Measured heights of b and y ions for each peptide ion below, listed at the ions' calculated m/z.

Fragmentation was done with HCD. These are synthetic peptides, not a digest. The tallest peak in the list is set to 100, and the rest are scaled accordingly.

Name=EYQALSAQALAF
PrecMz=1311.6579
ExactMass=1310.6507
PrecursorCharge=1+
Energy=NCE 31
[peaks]
421.17	82.67 "b3"
492.21	100.00 "b4"
605.29	62.65 "b5"
692.33	24.00 "b6"
763.36	22.67 "b7"
891.42	37.33 "b8"
962.46	72.02 "b9"
$$$$

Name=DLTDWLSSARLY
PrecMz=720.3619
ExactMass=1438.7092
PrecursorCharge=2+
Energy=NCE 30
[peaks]
182.08	4.00 "y1"
229.12	34.01 "b2"
295.17	5.00 "y2"
330.17	12.00 "b3"
445.19	17.00 "b4"
451.27	7.00 "y3"
522.30	9.00 "y4"
609.34	18.99 "y5"
631.27	13.00 "b5"
696.37	100.00 "y6"
744.36	8.00 "b6"
809.45	58.98 "y7"
995.53	32.01 "y8"
1110.56	26.00 "y9"
1145.56	4.00 "b10"
1211.61	18.01 "y10"
$$$$

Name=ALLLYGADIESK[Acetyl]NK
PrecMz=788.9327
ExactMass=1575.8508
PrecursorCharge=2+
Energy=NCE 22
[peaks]
147.11	2.00 "y1"
185.13	15.00 "b2"
261.16	6.00 "y2"
298.21	62.99 "b3"
411.30	36.01 "b4"
431.26	4.00 "y3"
518.29	18.99 "y4"
574.36	26.00 "b5"
583.79	11.00 "y10(2+)"
631.38	7.00 "b6"
640.33	21.00 "y11(2+)"
647.34	15.00 "y5"
696.87	26.00 "y12(2+)"
702.42	8.00 "b7"
753.41	1.00 "y13(2+)"
760.42	9.00 "y6"
817.45	7.00 "b8"
875.45	23.00 "y7"
930.53	6.00 "b9"
946.48	18.01 "y8"
1003.51	100.00 "y9"
1059.57	6.00 "b10"
1146.60	1.00 "b11"
1166.57	91.02 "y10"
1279.65	23.00 "y11"
1316.71	2.00 "b12"
1392.74	5.00 "y12"
1430.75	1.00 "b13"
$$$$

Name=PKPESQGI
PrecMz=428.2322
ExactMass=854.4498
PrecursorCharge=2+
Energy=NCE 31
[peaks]
132.10	71.00 "y1"
189.12	81.01 "y2"
226.15	100.00 "b2"
270.14	5.00 "b5(2+)"
317.18	5.00 "y3"
323.21	2.00 "b3"
334.17	5.00 "b6(2+)"
362.68	5.00 "b7(2+)"
404.21	9.00 "y4"
533.26	1.00 "y5"
539.28	8.00 "b5"
630.31	50.00 "y6"
667.34	23.00 "b6"
724.36	37.01 "b7"
758.40	24.00 "y7"
$$$$

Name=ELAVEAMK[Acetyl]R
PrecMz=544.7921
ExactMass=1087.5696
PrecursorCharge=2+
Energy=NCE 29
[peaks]
175.12	7.00 "y1"
243.13	27.00 "b2"
314.17	21.00 "b3"
345.22	6.00 "y2"
388.21	4.00 "y6(2+)"
413.24	6.00 "b4"
476.26	14.00 "y3"
547.30	45.00 "y4"
676.34	100.00 "y5"
775.41	38.99 "y6"
846.45	54.98 "y7"
$$$$

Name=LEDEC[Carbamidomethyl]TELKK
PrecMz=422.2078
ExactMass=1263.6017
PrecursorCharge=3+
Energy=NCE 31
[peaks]
147.11	96.00 "y1"
243.13	33.01 "b2"
275.21	68.02 "y2"
358.16	15.00 "b3"
388.29	46.00 "y3"
389.71	32.01 "y6(2+)"
454.23	18.99 "y7(2+)"
487.20	6.00 "b4"
511.74	64.99 "y8(2+)"
517.33	37.99 "y4"
576.27	28.00 "y9(2+)"
618.38	81.01 "y5"
778.41	100.00 "y6"
907.46	32.01 "y7"
1022.48	5.00 "y8"
$$$$

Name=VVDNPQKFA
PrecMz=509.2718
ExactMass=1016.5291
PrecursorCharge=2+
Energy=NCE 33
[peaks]
199.14	85.01 "b2"
237.12	38.99 "y2"
295.67	12.00 "y5(2+)"
314.17	29.00 "b3"
365.22	66.99 "y3"
428.21	21.00 "b4"
493.28	8.00 "y4"
525.27	12.00 "b5"
590.33	100.00 "y5"
653.33	11.00 "b6"
704.37	30.00 "y6"
781.42	8.00 "b7"
819.40	70.02 "y7"
918.47	24.00 "y8"
928.49	6.00 "b8"
$$$$

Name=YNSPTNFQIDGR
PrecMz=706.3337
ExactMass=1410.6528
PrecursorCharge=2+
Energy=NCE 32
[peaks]
175.12	13.00 "y1"
232.14	87.01 "y2"
278.11	73.00 "b2"
347.17	30.00 "y3"
365.15	21.00 "b3"
460.25	35.01 "y4"
524.26	36.01 "y9(2+)"
567.78	15.00 "y10(2+)"
588.31	42.99 "y5"
735.38	42.99 "y6"
824.36	2.00 "b7"
849.42	37.99 "y7"
950.47	38.99 "y8"
1047.52	100.00 "y9"
1134.55	54.00 "y10"
1248.60	5.00 "y11"
$$$$

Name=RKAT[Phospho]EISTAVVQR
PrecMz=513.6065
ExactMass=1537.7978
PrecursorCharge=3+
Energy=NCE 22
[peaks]
175.12	7.00 "y1"
303.18	8.00 "y2"
333.65	4.00 "b5(2+)"
337.20	10.00 "y6(2+)"
380.72	7.00 "y7(2+)"
390.19	62.99 "b6(2+)"
402.25	40.99 "y3"
433.71	30.00 "b7(2+)"
484.23	21.00 "b8(2+)"
501.31	58.98 "y4"
519.75	37.99 "b9(2+)"
569.29	30.00 "b10(2+)"
572.35	50.98 "y5"
618.82	7.00 "b11(2+)"
673.40	49.00 "y6"
760.43	100.00 "y7"
779.38	12.00 "b6"
866.41	5.00 "b7"
873.52	8.00 "y8"
$$$$

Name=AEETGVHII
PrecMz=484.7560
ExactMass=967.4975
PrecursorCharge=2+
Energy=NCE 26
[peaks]
132.10	23.00 "y1"
201.09	97.02 "b2"
245.19	5.00 "y2"
320.19	3.00 "y6(2+)"
330.13	13.00 "b3"
382.24	26.00 "y3"
384.72	3.00 "y7(2+)"
449.24	4.00 "y8(2+)"
481.31	4.00 "y4"
538.33	29.00 "y5"
639.38	54.00 "y6"
768.43	100.00 "y7"
897.47	6.00 "y8"
$$$$